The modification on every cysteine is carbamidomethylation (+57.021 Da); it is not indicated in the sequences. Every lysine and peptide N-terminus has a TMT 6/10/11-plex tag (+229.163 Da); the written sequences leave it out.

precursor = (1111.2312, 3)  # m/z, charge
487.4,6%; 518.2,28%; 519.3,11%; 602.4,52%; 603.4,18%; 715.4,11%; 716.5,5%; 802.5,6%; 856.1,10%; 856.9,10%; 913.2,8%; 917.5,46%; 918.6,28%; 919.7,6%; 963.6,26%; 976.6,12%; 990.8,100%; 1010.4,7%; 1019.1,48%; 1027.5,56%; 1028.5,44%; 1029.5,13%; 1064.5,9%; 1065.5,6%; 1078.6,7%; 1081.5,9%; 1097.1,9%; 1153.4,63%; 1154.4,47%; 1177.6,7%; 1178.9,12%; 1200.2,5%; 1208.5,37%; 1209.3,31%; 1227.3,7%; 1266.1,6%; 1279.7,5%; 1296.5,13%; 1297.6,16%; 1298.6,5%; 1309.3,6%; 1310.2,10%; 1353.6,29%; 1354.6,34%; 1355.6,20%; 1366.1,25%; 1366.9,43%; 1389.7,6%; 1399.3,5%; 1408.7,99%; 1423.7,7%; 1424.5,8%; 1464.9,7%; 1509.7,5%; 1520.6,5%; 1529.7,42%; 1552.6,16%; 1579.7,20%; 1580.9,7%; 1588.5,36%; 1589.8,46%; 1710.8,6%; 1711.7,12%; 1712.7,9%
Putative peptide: GSIDISDFLTETIKGPGDFSCDLETR (0.99)
Modifications: only the fixed ones
Theoretical neutral mass: 3330.6695 Da
Error: +0.7 ppm
Cleavages seen: 13 of 25
Source protein: Probable ATP-dependent permease (ADP1, P25371)
Location: 245-270
Organism: Saccharomyces cerevisiae
Peaks accounted for: 487.4 [b3], 518.2 [y4], 519.3 [y4 isotope], 602.4 [b4], 603.4 [b4 isotope], 715.4 [b5], 716.5 [b5 isotope], 856.1 [y13²⁺], 917.5 [b7], 918.6 [b7 isotope], 1010.4 [y8-NH3], 1027.5 [y8], 1028.5 [y8 isotope], 1064.5 [b8], 1065.5 [b8 isotope], 1153.4 [b18²⁺], 1177.6 [b9], 1208.5 [y19²⁺], 1266.1 [y20²⁺], 1296.5 [y11], 1309.3 [y21²⁺], 1353.6 [y12], 1366.1 [y22²⁺], 1389.7 [b11-H2O], 1423.7 [y23²⁺], 1579.7 [b25²⁺], 1710.8 [y13]

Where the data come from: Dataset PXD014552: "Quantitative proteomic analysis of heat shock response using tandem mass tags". Material from Saccharomyces cerevisiae was analysed. Sample conditions: run type: fraction series; method: TMT 2-plex, multinotch SPS-MS3, Orbitrap Fusion; fraction: super-fraction 8. Fragment masses are of low resolution, good to about 0.5 m/z.